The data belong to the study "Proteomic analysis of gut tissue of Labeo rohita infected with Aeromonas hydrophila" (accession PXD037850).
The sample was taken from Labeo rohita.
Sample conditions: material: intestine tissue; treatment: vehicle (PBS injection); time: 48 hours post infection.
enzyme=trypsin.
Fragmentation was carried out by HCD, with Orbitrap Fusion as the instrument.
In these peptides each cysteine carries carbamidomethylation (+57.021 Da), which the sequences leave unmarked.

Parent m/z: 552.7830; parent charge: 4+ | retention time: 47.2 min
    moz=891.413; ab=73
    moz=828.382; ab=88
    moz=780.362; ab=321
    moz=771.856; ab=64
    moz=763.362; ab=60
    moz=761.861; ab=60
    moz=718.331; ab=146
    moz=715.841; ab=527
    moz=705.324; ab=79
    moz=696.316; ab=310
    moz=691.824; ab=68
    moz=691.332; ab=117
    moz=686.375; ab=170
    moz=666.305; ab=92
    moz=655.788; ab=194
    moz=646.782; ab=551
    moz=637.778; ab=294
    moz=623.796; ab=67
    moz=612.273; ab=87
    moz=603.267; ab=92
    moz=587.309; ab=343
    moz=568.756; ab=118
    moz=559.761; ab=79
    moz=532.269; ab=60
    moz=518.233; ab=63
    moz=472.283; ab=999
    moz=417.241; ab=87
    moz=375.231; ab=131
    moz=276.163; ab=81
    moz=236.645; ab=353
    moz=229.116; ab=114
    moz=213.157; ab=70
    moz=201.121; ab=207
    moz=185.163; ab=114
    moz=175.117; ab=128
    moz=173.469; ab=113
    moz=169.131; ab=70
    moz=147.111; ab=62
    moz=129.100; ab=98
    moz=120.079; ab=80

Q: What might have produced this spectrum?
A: LVNSHSMHETSSVLVDPVTR
Probability correct: 99%

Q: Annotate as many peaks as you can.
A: 175.117 is y1+, 276.163 is y2+, 375.231 is y3+, 472.283 is y4+, 236.645 is y4++, 587.309 is y5+, 686.375 is y6+, 213.157 is b2+, 518.233 is b9++, 568.756 is b10++, 612.273 is b11++, 655.788 is b12++, 705.324 is b13++, 761.861 is b14++, 603.267 is b11-H2O++, 646.782 is b12-H2O++, 696.316 is b13-H2O++, 185.163 is a2+, 201.121 is int. VT

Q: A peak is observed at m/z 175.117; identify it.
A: That's y1+ at m/z 175.117, in other words the last residue (R), charge 1+.

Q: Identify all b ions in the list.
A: b2, b9, b10, b11, b12, b13 and b14.